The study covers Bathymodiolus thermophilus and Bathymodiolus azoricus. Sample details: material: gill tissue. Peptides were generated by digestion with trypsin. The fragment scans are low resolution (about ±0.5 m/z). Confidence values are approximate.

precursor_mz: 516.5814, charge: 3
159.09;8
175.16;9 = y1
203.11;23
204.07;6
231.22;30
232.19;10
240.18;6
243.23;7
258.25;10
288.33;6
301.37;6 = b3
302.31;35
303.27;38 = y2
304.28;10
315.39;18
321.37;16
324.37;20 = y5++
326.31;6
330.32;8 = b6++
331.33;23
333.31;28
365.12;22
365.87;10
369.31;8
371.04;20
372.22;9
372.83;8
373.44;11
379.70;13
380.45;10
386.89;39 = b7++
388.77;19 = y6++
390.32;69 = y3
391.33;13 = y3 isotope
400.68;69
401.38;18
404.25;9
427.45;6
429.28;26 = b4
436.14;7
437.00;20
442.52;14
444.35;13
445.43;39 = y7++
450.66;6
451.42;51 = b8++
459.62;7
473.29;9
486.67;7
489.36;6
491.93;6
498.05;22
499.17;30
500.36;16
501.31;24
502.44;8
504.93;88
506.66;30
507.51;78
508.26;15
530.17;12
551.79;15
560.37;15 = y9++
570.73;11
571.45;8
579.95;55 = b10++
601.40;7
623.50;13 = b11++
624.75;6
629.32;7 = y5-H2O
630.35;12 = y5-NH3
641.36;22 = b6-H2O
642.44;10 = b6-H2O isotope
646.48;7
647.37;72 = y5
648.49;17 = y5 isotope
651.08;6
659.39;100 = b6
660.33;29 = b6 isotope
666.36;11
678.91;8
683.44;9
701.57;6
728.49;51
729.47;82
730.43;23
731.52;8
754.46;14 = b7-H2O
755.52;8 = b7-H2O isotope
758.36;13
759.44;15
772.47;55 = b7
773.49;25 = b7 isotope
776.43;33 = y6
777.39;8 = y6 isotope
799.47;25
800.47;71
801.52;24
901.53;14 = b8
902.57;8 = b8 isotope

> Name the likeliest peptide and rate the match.
TQAQTEIEQESQR, probability 0.99

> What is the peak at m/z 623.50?
m/z 623.50, ion b11++, the first 11 residues (TQAQTEIEQES), charge 2+.